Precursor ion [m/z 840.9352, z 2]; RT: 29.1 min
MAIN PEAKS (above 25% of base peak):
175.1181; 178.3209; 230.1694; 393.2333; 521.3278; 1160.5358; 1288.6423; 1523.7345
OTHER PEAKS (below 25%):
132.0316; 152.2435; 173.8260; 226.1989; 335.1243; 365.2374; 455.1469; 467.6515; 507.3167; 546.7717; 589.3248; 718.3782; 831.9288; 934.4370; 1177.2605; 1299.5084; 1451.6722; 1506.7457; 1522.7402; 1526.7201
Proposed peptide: YK(+229.16)PESEELTAER (prob. 85%)
Modified residues: a TMT 6/10/11-plex tag on K2
Share of listed intensity explained: 59%
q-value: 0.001
Protein's organism: Homo sapiens
Stretches of unproven order: Y1-K2, P3-E4, S5-E6, L8-E11
What each peak is:
mz,ion
175.1181,y1
589.3248,y5
718.3782,y6
934.4370,y8
1160.5358,y10
521.3278,b2
546.7717,b7^2+
1506.7457,b11
1288.6423,b9-18
831.9288,precursor-18^2+
230.1694,intact tag

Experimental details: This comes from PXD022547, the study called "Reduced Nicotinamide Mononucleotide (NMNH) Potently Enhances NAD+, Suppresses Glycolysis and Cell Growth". Source species: Homo sapiens. Conditions of this sample: material: cultured cells. Digest: trypsin. MS/MS on Orbitrap Fusion Lumos, fragmentation by HCD.